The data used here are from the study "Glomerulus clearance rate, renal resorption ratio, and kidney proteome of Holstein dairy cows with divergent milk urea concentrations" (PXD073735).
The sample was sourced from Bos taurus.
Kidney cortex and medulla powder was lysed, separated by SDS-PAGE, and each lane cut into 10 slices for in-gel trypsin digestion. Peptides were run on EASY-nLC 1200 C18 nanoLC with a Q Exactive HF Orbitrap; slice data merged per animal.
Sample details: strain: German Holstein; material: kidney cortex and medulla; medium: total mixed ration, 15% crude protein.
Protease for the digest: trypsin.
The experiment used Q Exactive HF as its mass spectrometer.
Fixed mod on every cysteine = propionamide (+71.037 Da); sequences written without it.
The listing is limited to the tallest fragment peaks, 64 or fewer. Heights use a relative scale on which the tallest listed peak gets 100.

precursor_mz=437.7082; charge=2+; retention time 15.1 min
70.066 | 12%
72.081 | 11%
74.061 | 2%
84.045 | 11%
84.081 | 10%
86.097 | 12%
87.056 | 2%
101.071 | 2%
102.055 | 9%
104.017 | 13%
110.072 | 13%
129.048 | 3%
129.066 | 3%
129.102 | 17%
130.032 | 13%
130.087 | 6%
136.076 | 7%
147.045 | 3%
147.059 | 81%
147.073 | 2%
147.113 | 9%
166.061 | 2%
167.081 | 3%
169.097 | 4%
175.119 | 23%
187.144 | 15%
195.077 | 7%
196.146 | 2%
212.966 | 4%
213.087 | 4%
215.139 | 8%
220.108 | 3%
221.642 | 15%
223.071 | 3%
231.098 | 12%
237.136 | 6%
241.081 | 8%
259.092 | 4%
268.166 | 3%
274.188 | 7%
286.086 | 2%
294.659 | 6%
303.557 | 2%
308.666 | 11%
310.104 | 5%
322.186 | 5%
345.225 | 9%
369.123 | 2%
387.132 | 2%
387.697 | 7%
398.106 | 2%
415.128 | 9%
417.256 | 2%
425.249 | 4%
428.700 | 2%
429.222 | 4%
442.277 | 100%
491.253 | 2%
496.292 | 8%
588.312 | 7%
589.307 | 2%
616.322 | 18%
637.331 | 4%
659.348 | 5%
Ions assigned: 175.12 -> y1 +R | 274.19 -> y2 +V | 345.23 -> y3 +A | 442.28 -> y4 +P | 221.64 -> y4++ | 616.32 -> y5 +C | 308.67 -> y5++ | 259.09 -> b2 +EE | 425.25 -> y4-NH3 | 241.08 -> b2-H2O | 415.13 -> b3-H2O | 102.06 -> a1 | 231.10 -> a2 | 428.70 -> precursor-H2O++ | 169.10 -> internal PA | 268.17 -> internal PAV | 70.07 -> imm P | 72.08 -> imm V | 84.05 -> imm E-H2O
Assignment: EECPAVR (99%)
Bonds covered: 5 of 6 | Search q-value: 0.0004 | Source protein: Protein disulfide-isomerase (P4HB, P05307) | Observed mass: 873.402 Da